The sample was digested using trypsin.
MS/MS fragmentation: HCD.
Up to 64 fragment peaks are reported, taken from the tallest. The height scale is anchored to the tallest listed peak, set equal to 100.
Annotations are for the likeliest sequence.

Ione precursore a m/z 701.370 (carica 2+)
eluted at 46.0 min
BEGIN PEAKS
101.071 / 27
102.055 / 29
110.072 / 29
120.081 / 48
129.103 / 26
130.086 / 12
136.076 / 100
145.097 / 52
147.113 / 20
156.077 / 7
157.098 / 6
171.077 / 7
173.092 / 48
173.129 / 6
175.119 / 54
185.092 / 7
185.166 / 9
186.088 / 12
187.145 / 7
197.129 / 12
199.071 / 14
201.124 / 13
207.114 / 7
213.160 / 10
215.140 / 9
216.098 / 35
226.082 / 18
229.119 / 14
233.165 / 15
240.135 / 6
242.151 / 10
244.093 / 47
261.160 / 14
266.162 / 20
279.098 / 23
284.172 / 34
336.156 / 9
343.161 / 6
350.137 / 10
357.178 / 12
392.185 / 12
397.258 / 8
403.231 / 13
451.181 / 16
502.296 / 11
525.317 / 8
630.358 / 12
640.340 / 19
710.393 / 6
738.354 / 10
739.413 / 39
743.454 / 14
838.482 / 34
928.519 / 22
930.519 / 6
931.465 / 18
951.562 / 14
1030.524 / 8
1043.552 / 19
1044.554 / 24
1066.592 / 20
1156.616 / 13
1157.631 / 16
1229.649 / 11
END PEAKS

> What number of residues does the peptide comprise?
12 amino acid residues.

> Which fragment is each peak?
[(101.071, "Imm-Q"), (110.072, "Imm-H"), (129.103, "y1-H2O"), (130.086, "y1-NH3"), (136.076, "Imm-Y"), (145.097, "a2"), (147.113, "y1"), (173.092, "b2"), (266.162, "y2-H2O"), (284.172, "y2"), (336.156, "b3"), (343.161, "int(VDQ)"), (350.137, "int(AYD)"), (357.178, "int(DQI)"), (392.185, "int(YDL)"), (397.258, "y3"), (451.181, "b4"), (525.317, "y4"), (640.340, "y5"), (739.413, "y6"), (838.482, "y7"), (951.562, "y8"), (1066.592, "y9"), (1229.649, "y10")]

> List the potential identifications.
* TAYDLVVDQIHK [0.90]

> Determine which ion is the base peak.
That's Imm-Y at m/z 136.076, in other words the immonium ion of tyrosine.